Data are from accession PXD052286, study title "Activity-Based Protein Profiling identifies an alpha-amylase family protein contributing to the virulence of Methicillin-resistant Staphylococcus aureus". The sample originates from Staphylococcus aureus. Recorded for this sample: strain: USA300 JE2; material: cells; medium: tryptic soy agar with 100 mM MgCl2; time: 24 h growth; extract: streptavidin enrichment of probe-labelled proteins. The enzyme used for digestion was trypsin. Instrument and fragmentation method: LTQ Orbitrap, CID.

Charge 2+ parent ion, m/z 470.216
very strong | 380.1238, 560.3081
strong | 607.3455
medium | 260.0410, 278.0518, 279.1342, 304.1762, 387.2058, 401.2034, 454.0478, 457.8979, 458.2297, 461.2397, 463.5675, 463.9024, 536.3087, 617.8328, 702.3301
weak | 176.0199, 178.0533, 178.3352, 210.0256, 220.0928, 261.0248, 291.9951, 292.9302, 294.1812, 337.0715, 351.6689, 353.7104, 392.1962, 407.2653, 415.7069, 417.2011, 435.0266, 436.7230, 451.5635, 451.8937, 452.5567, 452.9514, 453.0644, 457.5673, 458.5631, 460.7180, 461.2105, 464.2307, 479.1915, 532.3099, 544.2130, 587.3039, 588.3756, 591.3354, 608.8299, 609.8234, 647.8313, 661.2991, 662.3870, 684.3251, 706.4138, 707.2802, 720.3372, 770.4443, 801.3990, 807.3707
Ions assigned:
mz,ion
220.0928,y2
380.1238,y3
461.2105,prec-18^2+
461.2397,b4
479.1915,y4
532.3099,a5
560.3081,b5
702.3301,b6-18
720.3372,b6
807.3707,b7
Best hit: FAELVC[+57.0215]SN
Posterior probability: 85%
Mods: carbamidomethylation on C6
Molecular formula: C40H62N10O14S
Calculated monoisotopic mass: 938.4168 Da
Intensity explained: 37%
Bond coverage: 4 of 7
Precursor neutral mass: 938.417 Da
Termini: one end was not made by the enzyme
Residues whose order the peaks leave open: F1-L4